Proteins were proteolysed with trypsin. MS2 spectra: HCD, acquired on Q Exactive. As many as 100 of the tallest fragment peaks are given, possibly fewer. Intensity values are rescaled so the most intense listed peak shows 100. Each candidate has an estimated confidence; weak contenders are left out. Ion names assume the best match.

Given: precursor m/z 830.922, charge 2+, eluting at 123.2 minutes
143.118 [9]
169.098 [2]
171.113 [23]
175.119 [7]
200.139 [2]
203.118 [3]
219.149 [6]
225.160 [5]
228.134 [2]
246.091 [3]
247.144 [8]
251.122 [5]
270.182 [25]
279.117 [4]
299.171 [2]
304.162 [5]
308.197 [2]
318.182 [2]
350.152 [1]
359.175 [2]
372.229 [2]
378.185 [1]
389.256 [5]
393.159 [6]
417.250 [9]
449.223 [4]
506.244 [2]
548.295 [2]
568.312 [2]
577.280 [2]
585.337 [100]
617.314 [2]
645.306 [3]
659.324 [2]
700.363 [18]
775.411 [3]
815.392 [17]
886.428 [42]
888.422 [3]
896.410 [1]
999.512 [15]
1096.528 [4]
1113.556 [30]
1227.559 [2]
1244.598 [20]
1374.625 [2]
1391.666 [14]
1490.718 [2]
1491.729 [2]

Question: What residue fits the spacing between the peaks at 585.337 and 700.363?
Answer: Here the gap is 115.026, a match for aspartate (D) with its residue mass of 115.027.

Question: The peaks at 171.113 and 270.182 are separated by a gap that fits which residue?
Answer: Delta = 99.069; match: valine (V) (residue mass 99.068).

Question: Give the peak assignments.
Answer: 175.119 y(1) +R | 304.162 y(2) +E | 585.337 y(5) +PAI | 700.363 y(6) +D | 815.392 y(7) +D | 886.428 y(8) +A | 999.512 y(9) +L | 1113.556 y(10) +N | 1391.666 y(12) +FM | 171.113 b(2) +AV | 270.182 b(3) +V | 417.250 b(4) +F | 548.295 b(5) +M | 775.411 b(7) +NL | 1244.598 b(12) | 568.312 y(5)-NH3 | 1096.528 y(10)-NH3 | 645.306 b(6)-NH3 | 143.118 a(2) | 389.256 a(4) | 169.098 int PA | 200.139 int NL-CO | 219.149 int VF-CO | 228.134 int NL | 246.091 int MN | 247.144 int VF | 251.122 int FM-CO | 279.117 int FM | 299.171 int NLA | 359.175 int MNL | 378.185 int VFM | 393.159 int FMN | 506.244 int FMNL

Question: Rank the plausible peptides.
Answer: AVVFMNLADDPAIER (0.99)

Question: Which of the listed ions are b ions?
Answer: b2, b3, b4, b5, b7 and b12.